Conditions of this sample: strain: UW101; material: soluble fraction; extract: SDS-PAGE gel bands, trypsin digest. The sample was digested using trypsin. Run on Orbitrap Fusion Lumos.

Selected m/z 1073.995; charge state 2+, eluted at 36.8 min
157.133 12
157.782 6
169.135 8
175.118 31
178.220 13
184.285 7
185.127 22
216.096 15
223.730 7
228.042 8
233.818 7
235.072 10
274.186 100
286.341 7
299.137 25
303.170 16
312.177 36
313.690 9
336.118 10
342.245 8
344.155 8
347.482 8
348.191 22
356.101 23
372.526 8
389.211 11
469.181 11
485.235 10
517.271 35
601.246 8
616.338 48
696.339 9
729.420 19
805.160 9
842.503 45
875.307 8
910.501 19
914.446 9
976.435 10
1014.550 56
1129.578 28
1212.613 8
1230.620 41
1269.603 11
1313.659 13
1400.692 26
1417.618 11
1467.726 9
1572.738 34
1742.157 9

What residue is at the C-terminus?
Arginine (R).

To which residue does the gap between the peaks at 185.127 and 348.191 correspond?
gap=163.064; residue=tyrosine (Y); residue mass=163.063

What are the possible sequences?
1. IAYYGDSM[Oxidation]TDGDLIVQDVR (99%)

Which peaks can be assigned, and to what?
y2+ (274.186); y9+ (1014.550); y5+ (616.338); y7+ (842.503); y11+ (1230.620); y4+ (517.271); y15-CH4SO+ (1572.738); y1+ (175.118); y10+ (1129.578); y13-CH4SO+ (1400.692); b3+ (348.191); b2+ (185.127); y6+ (729.420); y12-CH4SO+ (1313.659); a2+ (157.133); y3+ (389.211); int YGD (336.118); int SM[Oxidation] (235.072); y11-H2O+ (1212.613)

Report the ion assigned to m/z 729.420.
Peak at m/z 729.420, assigned y6+: the last 6 residues (IVQDVR), charge 1+.

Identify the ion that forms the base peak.
m/z: 274.186 | Ion: y2+ | Description: the last 2 residues (VR), charge 1+